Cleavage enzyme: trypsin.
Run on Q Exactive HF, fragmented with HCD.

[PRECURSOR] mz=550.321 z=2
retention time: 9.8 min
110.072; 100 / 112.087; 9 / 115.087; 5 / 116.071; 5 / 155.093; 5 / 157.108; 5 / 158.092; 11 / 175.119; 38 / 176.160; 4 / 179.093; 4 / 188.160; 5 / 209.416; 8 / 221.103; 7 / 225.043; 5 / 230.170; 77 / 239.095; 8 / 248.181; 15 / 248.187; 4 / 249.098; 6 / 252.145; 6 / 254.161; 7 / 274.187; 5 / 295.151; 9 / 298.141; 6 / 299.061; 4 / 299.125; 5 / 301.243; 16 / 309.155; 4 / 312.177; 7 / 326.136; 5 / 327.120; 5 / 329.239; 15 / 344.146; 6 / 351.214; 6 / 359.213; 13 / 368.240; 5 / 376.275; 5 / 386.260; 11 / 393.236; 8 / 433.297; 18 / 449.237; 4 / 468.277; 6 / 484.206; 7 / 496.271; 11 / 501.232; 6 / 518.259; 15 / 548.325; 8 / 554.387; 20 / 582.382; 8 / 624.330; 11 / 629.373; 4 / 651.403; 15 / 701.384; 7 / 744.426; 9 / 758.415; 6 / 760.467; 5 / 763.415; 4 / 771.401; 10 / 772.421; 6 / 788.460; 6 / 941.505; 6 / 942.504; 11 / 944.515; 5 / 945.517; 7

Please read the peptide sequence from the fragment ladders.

Neutral precursor mass: 1098.627 Da, from m/z 550.321 at charge 2+.

The y ions, taken from the C-terminus, build up from water plus a proton (19.018):
y1 175.119: +156.101 = R
y2 312.177: +137.058 = H
y3 449.237: +137.060 = H
y4 518.259: +69.022 = S(-18.01)
y(n) 771.401: +253.142 = tentatively P + R, order unknown
Final y -> MH+: 328.23 = V with the terminal +229.16

b ladder, read from the N-terminal end, beginning with a proton (1.007):
b1 329.239: +328.232 = V with the terminal +229.16
b2 386.260: +57.021 = G
b4 582.382: +196.122 = tentatively P + V, order unknown
b5 651.403: +69.021 = S(-18.01)
b6 788.460: +137.057 = H
(MH+ - H2O) less the final b ion: 293.16 = tentatively H + R, order unknown

Sequence with mass gaps: [TMT6plex]-VG(196.122 Da)S[Dehydrated]HHR.

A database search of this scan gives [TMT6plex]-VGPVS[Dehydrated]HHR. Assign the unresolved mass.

196.122 = PV (calculated 196.121)
The whole peptide comes to 1098.625 Da, against 1098.627 measured.

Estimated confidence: very likely, 90%
Ions assigned:
110.072 → immonium H
230.170 → intact tag
175.119 → y1
554.387 → a4
301.243 → a1
518.259 → y4
329.239 → b1
651.403 → b5
158.092 → y1-NH3
386.260 → b2
771.401 → y7
112.087 → immonium R-NH3
295.151 → y2-NH3
582.382 → b4
312.177 → y2
788.460 → b6
344.146 → internal S[Dehydrated]HH
501.232 → y4-NH3
326.136 → internal S[Dehydrated]HH-H2O
157.108 → y1-H2O
760.467 → a6
449.237 → y3